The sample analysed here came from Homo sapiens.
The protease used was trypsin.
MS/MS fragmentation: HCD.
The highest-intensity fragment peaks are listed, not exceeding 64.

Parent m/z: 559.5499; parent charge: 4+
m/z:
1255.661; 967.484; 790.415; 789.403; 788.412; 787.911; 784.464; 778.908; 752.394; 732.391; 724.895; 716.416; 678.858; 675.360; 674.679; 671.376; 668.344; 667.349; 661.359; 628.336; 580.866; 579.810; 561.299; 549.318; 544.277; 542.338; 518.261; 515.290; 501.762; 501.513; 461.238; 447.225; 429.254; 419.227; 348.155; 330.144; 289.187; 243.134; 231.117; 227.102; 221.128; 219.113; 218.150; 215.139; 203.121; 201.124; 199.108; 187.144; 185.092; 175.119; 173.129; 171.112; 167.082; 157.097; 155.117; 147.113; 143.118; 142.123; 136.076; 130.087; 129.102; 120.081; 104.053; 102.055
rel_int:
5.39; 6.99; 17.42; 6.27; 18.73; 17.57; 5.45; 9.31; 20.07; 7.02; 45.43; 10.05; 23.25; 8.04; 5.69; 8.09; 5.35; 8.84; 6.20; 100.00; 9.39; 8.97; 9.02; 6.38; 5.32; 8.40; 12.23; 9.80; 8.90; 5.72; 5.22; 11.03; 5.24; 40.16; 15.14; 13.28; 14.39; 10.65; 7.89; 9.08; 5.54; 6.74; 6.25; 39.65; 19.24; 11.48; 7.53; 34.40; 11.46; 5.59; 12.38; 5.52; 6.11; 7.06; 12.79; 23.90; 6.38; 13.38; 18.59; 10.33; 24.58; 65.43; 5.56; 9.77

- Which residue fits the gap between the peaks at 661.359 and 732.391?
  The spacing comes out at 71.032. That corresponds to alanine (A), residue mass 71.037.

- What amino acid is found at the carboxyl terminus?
  K, lysine.

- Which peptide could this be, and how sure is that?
  ITPSYVAFTPEGERLIGDAAK
Match probability: 99%
Other candidates: none

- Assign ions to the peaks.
  imm(E) 102.055; imm(F) 120.081; y1-18 129.102; y1-17 130.087; imm(Y) 136.076; VA-28 internal 143.118; y1 147.113; PS-28 internal 157.097; PS-18 internal 167.082; VA internal 171.112; PS internal 185.092; a2 187.144; TP internal 199.108; y2-17 201.124; b2 215.139; y2 218.150; AF internal 219.113; PE internal 227.102; y3 289.187; PSY-18 internal 330.144; PSY internal 348.155; y12^3 419.227; PSYV internal 447.225; y5 461.238; y10^2 515.290; PSYVA internal 518.261; b5-18 544.277; y11^2 579.810; y12^2 628.336; b6 661.359; y13^2 678.858; b7 732.391; y14^2 752.394; y15-18^2 778.908; y15^2 787.911; y15^2 iso1 788.412; y12 1255.661

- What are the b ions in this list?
  b2, b6 and b7.